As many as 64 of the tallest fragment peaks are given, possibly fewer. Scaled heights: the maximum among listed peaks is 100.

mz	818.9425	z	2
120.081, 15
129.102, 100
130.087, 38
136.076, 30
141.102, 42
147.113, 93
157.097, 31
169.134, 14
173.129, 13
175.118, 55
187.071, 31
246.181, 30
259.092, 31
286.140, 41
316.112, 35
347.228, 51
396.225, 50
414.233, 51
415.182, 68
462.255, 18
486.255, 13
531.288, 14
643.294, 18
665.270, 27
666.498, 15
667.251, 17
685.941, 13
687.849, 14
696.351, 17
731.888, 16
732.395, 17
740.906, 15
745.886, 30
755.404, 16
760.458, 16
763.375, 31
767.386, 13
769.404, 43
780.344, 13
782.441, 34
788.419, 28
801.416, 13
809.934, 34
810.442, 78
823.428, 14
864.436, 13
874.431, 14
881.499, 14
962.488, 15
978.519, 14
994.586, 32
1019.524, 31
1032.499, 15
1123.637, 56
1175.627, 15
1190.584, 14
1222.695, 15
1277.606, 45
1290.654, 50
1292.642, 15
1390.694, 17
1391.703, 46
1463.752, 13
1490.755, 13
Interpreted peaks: nothing assigned
ID: no confident match

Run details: Digestion of the proteins employed trypsin. Note that the data were acquired on Q Exactive HF with HCD fragmentation.